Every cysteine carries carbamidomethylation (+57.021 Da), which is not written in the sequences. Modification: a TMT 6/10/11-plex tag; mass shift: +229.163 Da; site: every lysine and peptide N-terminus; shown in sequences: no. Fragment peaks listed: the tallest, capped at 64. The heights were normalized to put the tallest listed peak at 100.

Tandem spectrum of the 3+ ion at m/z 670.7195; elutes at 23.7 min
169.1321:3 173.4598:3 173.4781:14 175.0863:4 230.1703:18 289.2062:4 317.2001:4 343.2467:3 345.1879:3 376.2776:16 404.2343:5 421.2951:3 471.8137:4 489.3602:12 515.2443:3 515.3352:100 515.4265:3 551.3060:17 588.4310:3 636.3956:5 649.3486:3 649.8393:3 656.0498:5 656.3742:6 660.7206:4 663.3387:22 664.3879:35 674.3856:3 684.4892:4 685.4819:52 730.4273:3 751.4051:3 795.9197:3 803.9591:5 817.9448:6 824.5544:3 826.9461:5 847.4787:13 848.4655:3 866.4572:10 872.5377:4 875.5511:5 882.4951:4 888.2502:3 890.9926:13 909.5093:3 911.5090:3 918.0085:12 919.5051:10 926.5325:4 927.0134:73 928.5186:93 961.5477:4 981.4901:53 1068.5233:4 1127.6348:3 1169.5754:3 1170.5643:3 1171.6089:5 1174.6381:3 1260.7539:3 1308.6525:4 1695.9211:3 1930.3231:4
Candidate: SSFLW[Oxidation]DSTRPVLK
Confidence in the match: 90%
Alternative assignments: none in contention
Modifications: oxidation on W5; Chemical formula: C87[13C]8H150N20[15N]2O25; Monoisotopic mass: 2009.1352 Da; Mass error: +0.8 ppm; Backbone bonds with an ion: 12 of 12; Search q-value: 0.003; From protein: Pherophorin-C3 protein (CHLRE_06g278162v5, Q3HTK4); Protein positions: 370-382; Taxon: Chlamydomonas reinhardtii; Order taken from the database: none
Fragment ions: 230.1703 whole tag | 289.2062 a1 | 317.2001 b1 | 343.2467 y4^2+ | 345.1879 internal STR | 376.2776 y1 | 404.2343 b2 | 421.2951 y5^2+ | 471.8137 y6^2+ | 489.3602 y2 | 515.3352 y7^2+ | 551.3060 b3 | 588.4310 y3 | 636.3956 a4 | 663.3387 b9^2+ | 664.3879 b4 | 685.4819 y4 | 730.4273 y10^2+ | 803.9591 y11^2+ | 817.9448 b12^2+ | 824.5544 y5-NH3 | 847.4787 y12^2+ | 866.4572 b5 | 981.4901 b6 | 1068.5233 b7 | 1169.5754 b8 | 1308.6525 b9-NH3

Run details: organism=Chlamydomonas reinhardtii. Recorded for this sample: material: extracellular vesicles from culture medium. Protease: trypsin. Mass spectrometer Orbitrap Fusion, fragmentation HCD.